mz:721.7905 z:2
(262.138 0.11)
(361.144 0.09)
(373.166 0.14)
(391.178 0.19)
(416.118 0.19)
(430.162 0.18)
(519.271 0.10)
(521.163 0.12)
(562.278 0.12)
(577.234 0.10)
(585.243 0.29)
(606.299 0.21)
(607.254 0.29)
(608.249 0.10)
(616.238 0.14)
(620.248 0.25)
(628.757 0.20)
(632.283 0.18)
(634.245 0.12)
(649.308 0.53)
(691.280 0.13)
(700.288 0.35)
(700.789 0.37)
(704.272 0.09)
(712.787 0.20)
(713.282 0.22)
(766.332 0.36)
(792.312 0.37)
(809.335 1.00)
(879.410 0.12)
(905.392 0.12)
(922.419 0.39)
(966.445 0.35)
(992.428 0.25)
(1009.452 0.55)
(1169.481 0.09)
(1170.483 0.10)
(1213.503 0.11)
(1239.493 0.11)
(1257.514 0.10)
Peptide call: GESC(cam)SLC(cam)SK(carb)EDK
P(correct): 90%
Mods: carbamidomethylation on C4, carbamidomethylation on C7 and carbamylation on K9
Intensity explained: 66%
Bond coverage: 9 of 11
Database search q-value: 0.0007
Observed mass: 1441.566 Da
Order taken from the database: G1-E2, D11-K12
Fragment matches: y(2) 262.138 | y(3) 391.178 | y(4) 562.278 | y(5) 649.308 | y(6) 809.335 | y(7) 922.419 | y(8) 1009.452 | y(9) 1169.481 | y(9)^2 585.243 | y(10)^2 628.757 | b(5) 521.163 | b(6) 634.245 | y(3)-18 373.166 | y(5)-17 632.283 | y(6)-17 792.312 | y(7)-17 905.392 | y(8)-17 992.428 | y(10)-17 1239.493 | y(10)-17^2 620.248 | b(4)-18 416.118 | b(6)-18 616.238 | precursor-18^2 712.787 | precursor-17^2 713.282 | y(9) isotope 1170.483

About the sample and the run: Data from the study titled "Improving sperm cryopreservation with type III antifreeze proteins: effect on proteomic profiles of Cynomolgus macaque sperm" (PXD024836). Conditions of this sample: organism: Macaca fascicularis; material: sperm. Enzyme: trypsin. Acquired on timsTOF Pro.